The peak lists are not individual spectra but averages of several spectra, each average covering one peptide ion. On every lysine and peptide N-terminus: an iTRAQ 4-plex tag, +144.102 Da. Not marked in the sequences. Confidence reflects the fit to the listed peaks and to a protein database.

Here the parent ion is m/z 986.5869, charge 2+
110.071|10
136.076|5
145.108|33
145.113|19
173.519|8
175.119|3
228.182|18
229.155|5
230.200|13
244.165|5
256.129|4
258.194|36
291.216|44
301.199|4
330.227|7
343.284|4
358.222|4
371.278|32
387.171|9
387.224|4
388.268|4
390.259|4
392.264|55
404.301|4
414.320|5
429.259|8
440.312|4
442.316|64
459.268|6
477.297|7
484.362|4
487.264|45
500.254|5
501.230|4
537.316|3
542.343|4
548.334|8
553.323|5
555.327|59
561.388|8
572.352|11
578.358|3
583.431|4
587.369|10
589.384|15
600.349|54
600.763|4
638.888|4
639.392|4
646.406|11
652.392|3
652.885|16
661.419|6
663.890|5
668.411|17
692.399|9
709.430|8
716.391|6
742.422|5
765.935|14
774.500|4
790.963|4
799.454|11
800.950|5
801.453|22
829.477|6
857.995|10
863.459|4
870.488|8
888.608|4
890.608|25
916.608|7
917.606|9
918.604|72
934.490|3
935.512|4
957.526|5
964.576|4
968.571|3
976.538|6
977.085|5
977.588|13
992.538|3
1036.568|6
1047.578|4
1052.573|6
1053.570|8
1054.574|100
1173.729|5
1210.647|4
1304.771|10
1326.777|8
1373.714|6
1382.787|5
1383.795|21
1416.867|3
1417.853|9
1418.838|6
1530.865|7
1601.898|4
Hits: {"IIAFGKPSAMIYTK": "99%"}
Modifications: only the fixed ones; Share of listed intensity explained: 70%; Cleavages seen: 13 of 13; Stretches of unproven order: none
Fragment matches:
136.08 → imm(Y)
145.11 → tag ion
230.20 → a1
256.13 → int PSA
258.19 → b1
291.22 → y1
330.23 → int GK
343.28 → a2
371.28 → b2
387.17 → int PSAM
392.26 → y2
414.32 → a3
442.32 → b3
477.30 → int FGK
500.25 → int PSAMI
537.32 → y3-H2O
548.33 → int AFGK
555.33 → y3
561.39 → a4
578.36 → b9-H2O²⁺
587.37 → b9²⁺
589.38 → b4
646.41 → b5
652.89 → b10²⁺
663.89 → y9²⁺
668.41 → y4
692.40 → y10²⁺
709.43 → b11²⁺
765.94 → y11²⁺
790.96 → b12²⁺
799.45 → y5
801.45 → y12²⁺
858.00 → y13²⁺
870.49 → y6
890.61 → a6
918.60 → b6
957.53 → y7
977.59 → prec-H2O²⁺
1036.57 → y8-H2O
1054.57 → y8
1173.73 → b9
1304.77 → b10
1326.78 → y9
1383.80 → y10
1417.85 → b11
1418.84 → b11 iso1
1530.87 → y11
1601.90 → y12

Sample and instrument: Sample origin: Plasmodium falciparum. MS2 fragmentation method: HCD.